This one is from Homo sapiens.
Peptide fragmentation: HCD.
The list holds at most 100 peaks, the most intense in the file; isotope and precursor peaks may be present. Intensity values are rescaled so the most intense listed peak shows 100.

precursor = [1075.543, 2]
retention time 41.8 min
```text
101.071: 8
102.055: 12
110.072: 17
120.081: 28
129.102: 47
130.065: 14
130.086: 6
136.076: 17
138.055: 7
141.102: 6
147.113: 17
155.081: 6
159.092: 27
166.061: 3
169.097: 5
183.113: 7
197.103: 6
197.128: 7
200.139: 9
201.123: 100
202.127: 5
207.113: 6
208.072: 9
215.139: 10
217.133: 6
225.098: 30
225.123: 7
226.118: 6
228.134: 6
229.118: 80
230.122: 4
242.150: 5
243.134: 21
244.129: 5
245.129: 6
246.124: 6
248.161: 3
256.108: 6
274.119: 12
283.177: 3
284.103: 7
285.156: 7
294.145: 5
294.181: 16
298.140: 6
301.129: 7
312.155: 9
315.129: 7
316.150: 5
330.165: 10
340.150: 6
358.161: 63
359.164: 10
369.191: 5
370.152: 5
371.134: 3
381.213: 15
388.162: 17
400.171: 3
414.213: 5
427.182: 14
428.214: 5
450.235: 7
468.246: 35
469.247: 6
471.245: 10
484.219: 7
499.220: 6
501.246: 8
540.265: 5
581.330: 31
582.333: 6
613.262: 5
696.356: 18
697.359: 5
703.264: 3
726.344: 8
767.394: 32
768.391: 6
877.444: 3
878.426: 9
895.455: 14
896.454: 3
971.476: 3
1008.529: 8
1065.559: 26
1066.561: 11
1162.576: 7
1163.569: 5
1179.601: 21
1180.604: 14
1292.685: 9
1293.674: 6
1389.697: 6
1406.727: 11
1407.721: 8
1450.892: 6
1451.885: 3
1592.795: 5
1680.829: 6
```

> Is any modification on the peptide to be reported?
Modifications to report: none.

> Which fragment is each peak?
147.11 y1, 294.18 y2, 381.21 y3, 468.25 y4, 581.33 y5, 696.36 y6, 767.39 y7, 895.46 y8, 1008.53 y9, 1065.56 y10, 1179.60 y11, 1292.69 y12, 1406.73 y13, 1592.80 y14, 229.12 b2, 358.16 b3, 471.25 b4, 971.48 b8, 129.10 y1-H2O, 130.09 y1-NH3, 450.24 y4-H2O, 877.44 y8-H2O, 878.43 y8-NH3, 1162.58 y11-NH3, 1389.70 y13-NH3, 340.15 b3-H2O, 540.27 b5-H2O, 726.34 b6-H2O, 201.12 a2, 330.17 a3, 200.14 int. NL-CO, 215.14 int. LE-CO, 225.12 int. LE-H2O, 228.13 int. NL, 242.15 int. LQ, 243.13 int. LE, 246.12 int. SW-CO, 256.11 int. SW-H2O, 274.12 int. SW, 285.16 int. LNG, 298.14 int. DLS-H2O, 301.13 int. WN, 315.13 int. QAD, 316.15 int. DLS, 370.15 int. SWN-H2O, 388.16 int. SWN, 414.21 int. WNL, 428.21 int. LQAD, 501.25 int. LSWN, 101.07 Q immonium, 102.06 E immonium, 120.08 F immonium, 159.09 W immonium, 202.13 a2 isotope, 230.12 b2 isotope, 359.16 b3 isotope, 469.25 y4 isotope, 582.33 y5 isotope, 697.36 y6 isotope, 768.39 y7 isotope, 896.45 y8 isotope, 1066.56 y10 isotope, 1180.60 y11 isotope, 1407.72 y13 isotope

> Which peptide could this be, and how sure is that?
DLELSWNLNGLQADLSSFK, probability 99%

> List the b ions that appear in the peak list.
b2, b3, b4 and b8.

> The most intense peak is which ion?
You are looking at a2 at m/z 201.123, which corresponds to the first 2 residues (DL), charge 1+, minus CO.